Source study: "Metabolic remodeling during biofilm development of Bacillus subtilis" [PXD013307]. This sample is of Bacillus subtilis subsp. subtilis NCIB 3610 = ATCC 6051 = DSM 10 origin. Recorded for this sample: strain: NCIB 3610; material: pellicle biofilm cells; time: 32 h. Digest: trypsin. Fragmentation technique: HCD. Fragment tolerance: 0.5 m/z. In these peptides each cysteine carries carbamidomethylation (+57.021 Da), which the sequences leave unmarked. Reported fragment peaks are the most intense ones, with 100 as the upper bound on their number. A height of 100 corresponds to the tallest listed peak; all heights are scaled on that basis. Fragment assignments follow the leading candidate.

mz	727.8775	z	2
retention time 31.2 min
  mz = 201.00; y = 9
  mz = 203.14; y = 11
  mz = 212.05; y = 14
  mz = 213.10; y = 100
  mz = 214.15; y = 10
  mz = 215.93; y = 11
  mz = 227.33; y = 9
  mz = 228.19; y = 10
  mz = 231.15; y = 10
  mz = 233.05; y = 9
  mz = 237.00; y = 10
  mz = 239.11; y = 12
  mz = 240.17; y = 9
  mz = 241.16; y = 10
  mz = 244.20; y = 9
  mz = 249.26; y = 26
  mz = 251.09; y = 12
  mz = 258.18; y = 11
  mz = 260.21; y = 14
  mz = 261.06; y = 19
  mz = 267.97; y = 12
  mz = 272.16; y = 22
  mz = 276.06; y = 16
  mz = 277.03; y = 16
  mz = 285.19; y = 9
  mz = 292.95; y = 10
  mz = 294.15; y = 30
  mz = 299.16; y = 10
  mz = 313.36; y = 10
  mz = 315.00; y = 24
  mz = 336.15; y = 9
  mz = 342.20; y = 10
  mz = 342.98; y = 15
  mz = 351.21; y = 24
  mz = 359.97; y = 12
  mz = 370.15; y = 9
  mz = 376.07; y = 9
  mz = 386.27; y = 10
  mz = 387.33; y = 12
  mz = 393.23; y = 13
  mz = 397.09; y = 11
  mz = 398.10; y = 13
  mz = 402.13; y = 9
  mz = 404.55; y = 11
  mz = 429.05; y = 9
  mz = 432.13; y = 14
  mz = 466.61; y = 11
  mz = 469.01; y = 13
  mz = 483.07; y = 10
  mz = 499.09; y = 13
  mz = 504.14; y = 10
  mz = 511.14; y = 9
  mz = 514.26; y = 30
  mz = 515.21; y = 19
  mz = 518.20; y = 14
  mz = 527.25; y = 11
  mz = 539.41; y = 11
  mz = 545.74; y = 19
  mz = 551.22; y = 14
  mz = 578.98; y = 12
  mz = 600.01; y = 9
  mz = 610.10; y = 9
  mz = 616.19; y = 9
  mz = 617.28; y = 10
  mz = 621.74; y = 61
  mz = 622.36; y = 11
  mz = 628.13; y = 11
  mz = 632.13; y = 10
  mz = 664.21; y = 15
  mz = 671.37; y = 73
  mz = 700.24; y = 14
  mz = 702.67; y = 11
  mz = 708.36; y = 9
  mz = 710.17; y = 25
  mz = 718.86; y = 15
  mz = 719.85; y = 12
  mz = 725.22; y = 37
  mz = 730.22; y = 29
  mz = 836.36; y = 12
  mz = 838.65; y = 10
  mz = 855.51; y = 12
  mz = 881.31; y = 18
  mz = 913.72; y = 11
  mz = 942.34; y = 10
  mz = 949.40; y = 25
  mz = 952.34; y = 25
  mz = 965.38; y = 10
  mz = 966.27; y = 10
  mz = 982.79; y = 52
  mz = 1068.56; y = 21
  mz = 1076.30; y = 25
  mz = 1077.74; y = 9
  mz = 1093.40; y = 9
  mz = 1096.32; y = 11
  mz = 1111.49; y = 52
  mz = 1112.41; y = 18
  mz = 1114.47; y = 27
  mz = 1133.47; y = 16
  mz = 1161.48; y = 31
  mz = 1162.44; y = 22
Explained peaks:
mz,ion
294.15,y2
351.21,y3
514.26,y4
628.13,y5
725.22,y6
881.31,y7
982.79,y8
1111.49,y9
621.74,y10(2+)
671.37,y11(2+)
213.10,b2
730.22,b6
1161.48,b10
718.86,precursor-18(2+)
1112.41,y9+i
1162.44,b10+i
Proposed peptide: IVMETRPNYGFK (99%)
PTMs: none
Chemical formula: C66H103N17O18S
Monoisotopic mass: 1453.7388 Da
Precursor error: +1.2 ppm
Share of listed intensity explained: 36%
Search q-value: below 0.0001
From protein: Probable licABCH operon regulator (licR, P46321)
Position in protein: 140-151
Protein's organism: Bacillus subtilis